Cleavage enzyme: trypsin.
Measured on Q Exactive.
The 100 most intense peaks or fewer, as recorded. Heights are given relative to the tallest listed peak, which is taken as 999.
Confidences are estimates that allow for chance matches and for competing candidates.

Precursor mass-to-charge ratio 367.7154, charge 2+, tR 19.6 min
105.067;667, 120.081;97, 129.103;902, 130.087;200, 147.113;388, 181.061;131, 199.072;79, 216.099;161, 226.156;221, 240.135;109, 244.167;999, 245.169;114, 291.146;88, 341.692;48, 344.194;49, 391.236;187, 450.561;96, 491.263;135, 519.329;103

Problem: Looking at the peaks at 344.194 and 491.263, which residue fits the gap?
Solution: The residue mass of phenylalanine (F) is 147.068, which matches the gap of 147.069.

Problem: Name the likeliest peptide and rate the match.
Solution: KASGFPK
ID confidence: strong, 95%

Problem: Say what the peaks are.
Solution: 147.113 -> y1; 244.167 -> y2; 391.236 -> y3; 344.194 -> b4; 491.263 -> b5; 129.103 -> y1-H2O; 130.087 -> y1-NH3; 226.156 -> y2-H2O; 216.099 -> int ASG; 120.081 -> Imm-F; 245.169 -> y2 isotope

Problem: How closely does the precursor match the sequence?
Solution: Calculated m/z: 367.7134; error: +5.4 ppm.

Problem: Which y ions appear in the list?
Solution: y1, y2 and y3.